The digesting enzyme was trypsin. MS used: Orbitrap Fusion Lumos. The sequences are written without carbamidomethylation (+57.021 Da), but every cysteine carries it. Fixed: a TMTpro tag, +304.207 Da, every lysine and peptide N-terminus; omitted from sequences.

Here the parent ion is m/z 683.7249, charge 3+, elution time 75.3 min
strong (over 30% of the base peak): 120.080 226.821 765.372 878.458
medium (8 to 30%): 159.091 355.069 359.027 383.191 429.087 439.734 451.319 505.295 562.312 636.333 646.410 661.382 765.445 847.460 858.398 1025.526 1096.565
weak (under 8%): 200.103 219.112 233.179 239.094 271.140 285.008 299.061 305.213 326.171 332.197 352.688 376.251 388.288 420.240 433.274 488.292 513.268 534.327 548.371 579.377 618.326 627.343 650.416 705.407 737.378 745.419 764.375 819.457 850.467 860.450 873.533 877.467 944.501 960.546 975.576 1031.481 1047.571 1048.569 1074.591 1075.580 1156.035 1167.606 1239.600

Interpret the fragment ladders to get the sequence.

The neutral mass calculated from the precursor m/z 683.7249 and charge 3+ is 2048.153 Da.

The y series is read from the C-terminus and starts from water plus a proton (19.018):
y1 451.319: +432.301 = K(+304.21)
y2 579.377: +128.058 = Q
y3 650.416: +71.039 = A
y4 765.445: +115.029 = D
y6 975.576: +210.131 = maybe L/I + P; order not shown
Going from the last y ion to the whole peptide (MH+): 1073.58 = an unread stretch

We read the b series from the N-terminus, starting from a proton (1.007):
b1 433.274: +432.267 = Q with the terminal +304.21
b2 562.312: +129.038 = E
b3 661.382: +99.070 = V
b4 847.460: +186.078 = W
b5 960.546: +113.086 = L/I
b6 1074.591: +114.045 = N

These steps get as far as QEVWLN[gap 210.131]DAQK, leaving the gaps open. Mass does not tell L from I, so L stands for either.

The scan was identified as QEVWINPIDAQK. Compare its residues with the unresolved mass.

The gap of 210.131 is PI, calculated 210.137.
Peptide mass: 2048.155 Da (calculated).

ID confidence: 99%
Peak assignments: [(451.319, "y1"), (579.377, "y2"), (650.416, "y3"), (765.445, "y4"), (975.576, "y6"), (488.292, "y6(2+)"), (433.274, "b1"), (562.312, "b2"), (661.382, "b3"), (847.460, "b4"), (960.546, "b5"), (1074.591, "b6"), (326.171, "PID internal"), (159.091, "immonium W"), (305.213, "whole tag")]